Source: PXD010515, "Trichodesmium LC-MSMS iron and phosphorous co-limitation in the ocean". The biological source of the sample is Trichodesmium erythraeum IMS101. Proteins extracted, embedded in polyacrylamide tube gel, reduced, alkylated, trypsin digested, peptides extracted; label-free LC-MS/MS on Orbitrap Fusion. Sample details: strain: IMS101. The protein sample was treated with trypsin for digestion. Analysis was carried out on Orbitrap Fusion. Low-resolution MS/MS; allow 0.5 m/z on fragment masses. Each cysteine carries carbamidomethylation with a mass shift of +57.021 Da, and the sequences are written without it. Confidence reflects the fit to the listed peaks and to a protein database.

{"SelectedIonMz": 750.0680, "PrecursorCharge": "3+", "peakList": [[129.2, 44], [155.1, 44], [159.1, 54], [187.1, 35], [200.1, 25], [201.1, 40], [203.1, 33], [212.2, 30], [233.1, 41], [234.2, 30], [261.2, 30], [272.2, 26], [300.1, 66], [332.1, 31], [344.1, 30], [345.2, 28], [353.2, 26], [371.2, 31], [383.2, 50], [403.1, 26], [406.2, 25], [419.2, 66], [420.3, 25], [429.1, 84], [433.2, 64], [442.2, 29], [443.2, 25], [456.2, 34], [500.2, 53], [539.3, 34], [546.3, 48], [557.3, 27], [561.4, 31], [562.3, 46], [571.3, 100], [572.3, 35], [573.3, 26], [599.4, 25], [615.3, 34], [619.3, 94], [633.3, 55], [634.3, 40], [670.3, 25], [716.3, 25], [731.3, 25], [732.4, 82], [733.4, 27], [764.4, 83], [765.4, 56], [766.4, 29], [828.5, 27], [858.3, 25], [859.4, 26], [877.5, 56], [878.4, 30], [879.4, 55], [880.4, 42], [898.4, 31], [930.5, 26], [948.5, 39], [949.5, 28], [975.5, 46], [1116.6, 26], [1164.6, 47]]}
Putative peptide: SVIAGEIVEPYAAALMSLAQSK, very strong, 99%
Modifications: none
Chemical formula: C100H166N24O32S
Calculated mass: 2247.1821 Da
Share of listed intensity explained: 36%
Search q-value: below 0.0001
Source protein: ATP synthase subunit delta (atpH, Q112Z5)
Protein positions: 2-23
Organism: Trichodesmium erythraeum
Identified fragments:
159.1,a2
187.1,b2
234.2,y2
272.2,a3
300.1,b3
353.2,b4-18
371.2,b4
433.2,y4
539.3,b6-18
546.3,y5
557.3,b6
615.3,b12^2+
633.3,y6
670.3,b7
731.3,y14-18^2+
764.4,y7
877.5,y8
878.4,y8 isotope
898.4,b9
930.5,y9-18 or y18-18^2+
948.5,y9
949.5,y9 isotope
975.5,y19^2+